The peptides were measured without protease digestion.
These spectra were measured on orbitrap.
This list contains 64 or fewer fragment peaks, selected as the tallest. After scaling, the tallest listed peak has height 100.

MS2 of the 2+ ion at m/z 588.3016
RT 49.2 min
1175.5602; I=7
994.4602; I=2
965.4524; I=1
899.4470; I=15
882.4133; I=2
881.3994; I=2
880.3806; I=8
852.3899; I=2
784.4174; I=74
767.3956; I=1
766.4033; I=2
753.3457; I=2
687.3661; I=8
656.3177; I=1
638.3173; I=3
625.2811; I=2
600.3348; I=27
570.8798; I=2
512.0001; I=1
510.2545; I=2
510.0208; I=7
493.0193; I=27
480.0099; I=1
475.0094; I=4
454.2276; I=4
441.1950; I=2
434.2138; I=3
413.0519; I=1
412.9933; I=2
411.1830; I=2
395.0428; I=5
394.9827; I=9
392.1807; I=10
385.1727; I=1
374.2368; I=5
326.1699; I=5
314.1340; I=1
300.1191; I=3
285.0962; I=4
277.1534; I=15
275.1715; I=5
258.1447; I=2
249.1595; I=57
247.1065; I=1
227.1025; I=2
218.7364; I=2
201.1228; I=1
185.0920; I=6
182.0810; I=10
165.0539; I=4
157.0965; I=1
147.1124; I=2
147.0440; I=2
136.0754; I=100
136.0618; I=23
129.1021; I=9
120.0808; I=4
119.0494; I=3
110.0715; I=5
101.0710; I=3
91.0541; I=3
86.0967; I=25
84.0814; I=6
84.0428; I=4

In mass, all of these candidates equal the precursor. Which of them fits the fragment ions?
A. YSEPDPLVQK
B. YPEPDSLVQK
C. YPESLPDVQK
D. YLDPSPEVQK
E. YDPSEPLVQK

Answer: D
Matched fragment ions of the b and y series: 3 for A, 3 for B, 3 for C, 9 for D and 3 for E.

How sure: 99%
Fragment ions: immonium Y (136.0754) | y7 (784.4174) | a2 (249.1595) | y5 (600.3348) | immonium L/I (86.0967) | y8 (899.4470) | b2 (277.1534) | b3 (392.1807) | y1-H2O (129.1021) | y6 (687.3661) | internal PS (185.0920) | immonium K-NH3 (84.0814) | y2 (275.1715) | y3 (374.2368) | internal LDP (326.1699) | immonium E-H2O (84.0428) | internal PEVQ (454.2276) | immonium Q (101.0710) | internal DPS (300.1191) | internal PSPEVQ (638.3173) | internal PSPEV (510.2545) | y1 (147.1124) | internal PSPE (411.1830) | y7-H2O (766.4033) | y2-NH3 (258.1447) | internal PE (227.1025) | y8-NH3 (882.4133) | internal PS-CO (157.0965) | y7-NH3 (767.3956) | internal SPE (314.1340)